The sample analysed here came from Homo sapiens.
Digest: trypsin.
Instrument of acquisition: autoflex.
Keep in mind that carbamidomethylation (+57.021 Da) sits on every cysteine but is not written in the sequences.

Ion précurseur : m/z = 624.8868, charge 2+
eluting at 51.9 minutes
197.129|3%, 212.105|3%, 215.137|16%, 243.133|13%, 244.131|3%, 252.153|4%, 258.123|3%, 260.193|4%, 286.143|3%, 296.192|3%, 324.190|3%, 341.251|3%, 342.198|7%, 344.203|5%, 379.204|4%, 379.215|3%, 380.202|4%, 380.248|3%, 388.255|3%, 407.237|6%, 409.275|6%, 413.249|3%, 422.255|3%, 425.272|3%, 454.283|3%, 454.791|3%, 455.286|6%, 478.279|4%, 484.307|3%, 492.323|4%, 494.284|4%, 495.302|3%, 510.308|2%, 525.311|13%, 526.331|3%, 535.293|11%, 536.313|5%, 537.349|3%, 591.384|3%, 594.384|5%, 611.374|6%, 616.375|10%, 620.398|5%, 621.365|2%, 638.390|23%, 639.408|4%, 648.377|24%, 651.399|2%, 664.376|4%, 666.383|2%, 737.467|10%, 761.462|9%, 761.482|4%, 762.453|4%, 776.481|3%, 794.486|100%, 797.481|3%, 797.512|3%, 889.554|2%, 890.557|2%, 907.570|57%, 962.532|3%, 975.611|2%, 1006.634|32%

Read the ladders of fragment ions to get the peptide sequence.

The neutral mass of the precursor (m/z 624.8868, 2+) is 1247.759 Da.

y series | from C-terminus | start H2O + H+ (19.018):
y2 260.193: +241.175 = perhaps K + L/I (order unknown)
y3 388.255: +128.062 = Q
y4 525.311: +137.056 = H
y5 638.390: +113.079 = L/I
y6 737.467: +99.077 = V
y7 794.486: +57.019 = G
y8 907.570: +113.084 = L/I
y9 1006.634: +99.064 = V
Gap from the last y ion to MH+: 242.13 = perhaps E + L/I, or K + N (order unknown)

b series | from N-terminus | start H+ (1.007):
b2 243.133: +242.126 = perhaps E + L/I, or K + N (order unknown)
b3 342.198: +99.065 = V
b4 455.286: +113.088 = L/I
b 611.374: +156.088 = perhaps R, or G + V (order unknown)

These singly charged ions give only part of the sequence: [242.126]VLGVLHQ[241.175]. Read L as L or I.

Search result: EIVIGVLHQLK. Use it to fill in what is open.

242.126: EI, 242.127 by calculation
241.175: LK, 241.179 by calculation
Whole peptide: calculated 1247.760 Da, measured 1247.759.

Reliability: 99%
Peaks accounted for: 215.14 is a2; 243.13 is b2; 260.19 is y2; 324.19 is b3-H2O; 342.20 is b3; 379.20 is int LHQ; 388.26 is y3; 407.24 is int GVLH; 422.26 is b8-H2O^2; 454.28 is y8^2; 455.29 is b4; 478.28 is int VLHQ; 525.31 is y4; 611.37 is b6; 616.38 is precursor-NH3^2; 621.37 is y5-NH3; 638.39 is y5; 737.47 is y6; 794.49 is y7; 890.56 is y8-NH3; 907.57 is y8; 1006.63 is y9